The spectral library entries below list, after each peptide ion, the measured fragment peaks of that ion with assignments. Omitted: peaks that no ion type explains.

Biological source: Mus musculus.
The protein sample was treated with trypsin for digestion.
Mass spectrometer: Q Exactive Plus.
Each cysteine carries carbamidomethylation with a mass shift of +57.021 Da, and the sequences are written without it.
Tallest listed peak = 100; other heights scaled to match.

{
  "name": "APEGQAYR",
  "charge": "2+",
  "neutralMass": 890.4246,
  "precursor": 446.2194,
  "msms": [[70.0659, 100, "immonium P"], [84.0452, 5, "immonium E-H2O"], [101.0713, 2, "immonium Q"], [102.0554, 8, "immonium E"], [141.1023, 40, "a2"], [158.0926, 4, "y1-NH3"], [169.0974, 25, "b2"], [175.1192, 16, "y1"], [186.0873, 1, "internal GQ"], [199.1079, 26, "internal PE-CO"], [227.1029, 20, "internal PE"], [280.1302, 1, "b3-H2O"], [284.1238, 3, "internal PEG"], [298.1397, 3, "b3"], [321.1558, 2, "y2-NH3"], [338.1836, 6, "y2"], [401.6954, 4, "y7-H2O^2"], [409.2205, 12, "y3"], [410.7012, 35, "y7^2"], [412.1824, 3, "internal PEGQ"], [537.2770, 6, "y4"], [577.2719, 3, "y5-NH3"], [594.2994, 72, "y5"], [705.3315, 7, "y6-H2O"], [723.3425, 62, "y6"], [803.3760, 1, "y7-NH3"], [820.3920, 7, "y7"]]
}
Conf.: 99%

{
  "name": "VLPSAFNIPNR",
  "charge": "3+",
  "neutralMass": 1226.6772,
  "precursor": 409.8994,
  "msms": [[86.0969, 100, "immonium L/I"], [87.0556, 8, "immonium N"], [120.0809, 30, "immonium F"], [157.0969, 8, "internal PS-CO"], [158.0916, 2, "y1-NH3"], [167.0810, 6, "internal PS-H2O"], [175.1188, 29, "y1"], [185.0916, 8, "internal PS"], [185.1643, 26, "a2"], [212.1027, 2, "internal PN"], [213.1594, 8, "b2"], [238.1179, 10, "internal PSA-H2O"], [256.1293, 8, "internal PSA"], [262.1188, 3, "internal FN"], [272.1343, 3, "y2-NH3"], [289.1611, 5, "y2"], [368.2030, 6, "y3-H2O"], [369.1877, 8, "y3-NH3"], [375.2027, 3, "internal FNI"], [386.2144, 62, "y3"], [499.2960, 6, "y4"], [613.3381, 6, "y5"], [760.4010, 2, "y6"], [831.4404, 7, "y7"], [918.4701, 6, "y8"]]
}
Conf.: 99%

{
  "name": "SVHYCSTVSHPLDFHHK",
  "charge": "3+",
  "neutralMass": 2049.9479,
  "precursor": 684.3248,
  "msms": [[147.1123, 18, "y1"], [159.1121, 39, "a2"], [187.1081, 6, "b2"], [266.1611, 39, "y2-H2O"], [273.1335, 21, "internal HY-CO"], [284.1703, 44, "y2"], [301.1284, 22, "internal HY"], [306.1555, 39, "b3-H2O"], [324.1662, 68, "b3"], [326.1713, 10, "internal PLD"], [400.1615, 5, "internal DFH"], [447.2354, 19, "y7^2"], [487.2292, 10, "b4"], [568.2966, 19, "y4"], [610.2952, 26, "internal PLDFH"], [647.2569, 7, "b5"], [747.3593, 26, "internal PLDFHH"], [796.4080, 8, "y6"], [817.3325, 24, "b7-H2O"], [835.3317, 28, "b7"], [875.4531, 17, "y7-H2O"], [893.4587, 100, "y7"], [916.3968, 6, "b8-H2O"], [934.4214, 6, "b8"], [935.4258, 6, "b8 iso1"], [1003.4187, 22, "b9-H2O"], [1021.4392, 10, "b9"], [1030.5216, 8, "y8"], [1117.5543, 7, "y9"]]
}
Conf.: 99%

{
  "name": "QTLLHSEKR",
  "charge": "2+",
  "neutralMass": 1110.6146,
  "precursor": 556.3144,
  "msms": [[84.0449, 9, "immonium E-H2O"], [84.0813, 12, "immonium K-NH3"], [86.0970, 53, "immonium L/I"], [101.0714, 12, "a1"], [102.0553, 3, "immonium E"], [110.0716, 38, "immonium H"], [112.0871, 3, "immonium R-NH3"], [175.1189, 60, "y1"], [187.1439, 15, "internal TL-CO"], [202.1189, 8, "a2"], [212.1023, 28, "b2-H2O"], [213.0865, 4, "b2-NH3"], [215.1391, 7, "internal TL"], [225.0980, 3, "internal HS"], [230.1135, 23, "b2"], [303.2136, 53, "y2"], [319.6711, 4, "y5-H2O^2"], [325.1858, 21, "b3-H2O"], [326.1729, 3, "b3-NH3"], [328.6777, 17, "y5^2"], [343.1973, 12, "b3"], [354.1401, 3, "internal HSE"], [364.2344, 3, "internal LLH"], [385.2194, 4, "y6^2"], [432.2557, 4, "y3"], [438.2727, 8, "b4-H2O"], [441.7611, 4, "y7^2"], [492.2844, 4, "y8^2"], [519.2878, 63, "y4"], [547.3098, 36, "precursor-H2O^2"], [547.8032, 69, "precursor-NH3^2"], [576.3132, 11, "b5-NH3"], [639.3201, 7, "y5-NH3"], [656.3456, 100, "y5"], [663.3464, 2, "b6-NH3"], [769.4314, 51, "y6"], [791.4043, 9, "b7-H2O"], [792.3912, 8, "b7-NH3"], [882.5150, 41, "y7"], [919.4953, 4, "b8-H2O"], [983.5543, 8, "y8"]]
}
Conf.: 99%